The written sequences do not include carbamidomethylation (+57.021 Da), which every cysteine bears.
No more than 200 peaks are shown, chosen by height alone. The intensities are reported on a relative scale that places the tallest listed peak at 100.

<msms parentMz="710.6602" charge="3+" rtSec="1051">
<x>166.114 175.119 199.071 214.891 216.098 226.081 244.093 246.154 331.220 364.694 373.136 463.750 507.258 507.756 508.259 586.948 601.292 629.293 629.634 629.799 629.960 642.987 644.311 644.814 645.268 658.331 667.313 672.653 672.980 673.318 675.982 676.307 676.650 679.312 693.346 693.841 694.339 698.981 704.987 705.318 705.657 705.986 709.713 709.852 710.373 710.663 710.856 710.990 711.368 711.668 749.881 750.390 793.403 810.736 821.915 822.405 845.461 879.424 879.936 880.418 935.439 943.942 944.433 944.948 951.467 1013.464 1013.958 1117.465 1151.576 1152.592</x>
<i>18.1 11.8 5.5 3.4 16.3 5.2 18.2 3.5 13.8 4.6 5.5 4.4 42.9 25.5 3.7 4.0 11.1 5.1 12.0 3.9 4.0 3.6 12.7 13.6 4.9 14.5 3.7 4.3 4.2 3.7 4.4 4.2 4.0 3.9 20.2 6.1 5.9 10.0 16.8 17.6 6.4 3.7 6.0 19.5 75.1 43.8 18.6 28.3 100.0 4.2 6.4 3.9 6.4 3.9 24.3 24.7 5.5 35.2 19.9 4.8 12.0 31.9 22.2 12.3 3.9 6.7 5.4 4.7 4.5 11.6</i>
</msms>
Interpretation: NEEDGSIKEDSPTPGQDRR
Match probability: 99%
Formula: C84H136N28O37; Monoisotopic mass: 2128.9621 Da; Precursor error: -1.6 ppm; Backbone bonds with an ion: 12 of 18; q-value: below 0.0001; From protein: ATP-binding cassette sub-family F member 2 (100122186, A0A7M7IVS1); Position in protein: 33-51; Stretches of unproven order: N1-E2, E9-D10, P12-T13, P14-D17
Assigned peaks: 175.119 [y1]; 331.220 [y2]; 166.114 [y2++]; 364.694 [y6++]; 463.750 [y8++]; 507.258 [y9++]; 629.293 [y11++]; 693.346 [y12++]; 749.881 [y13++]; 793.403 [y14++]; 821.915 [y15++]; 879.424 [y16++]; 943.942 [y17++]; 629.634 [y17+++]; 244.093 [b2]; 373.136 [b3]; 1117.465 [b10]; 935.439 [y17-NH3++]; 226.081 [b2-H2O]; 216.098 [a2]; 704.987 [p-NH3+++]; 710.663 [p+++]; 507.756 [y9++ M+1]; 508.259 [y9++ M+2]; 629.799 [y11++ M+1]; 705.318 [p-NH3+++ M+1]; 705.657 [p-NH3+++ M+2]; 705.986 [p-NH3+++ M+3]; 750.390 [y13++ M+1]

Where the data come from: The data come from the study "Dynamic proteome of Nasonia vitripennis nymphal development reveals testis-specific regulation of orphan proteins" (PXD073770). Sample: Nasonia vitripennis. Digest: trypsin. Note that the instrument was Q Exactive HF.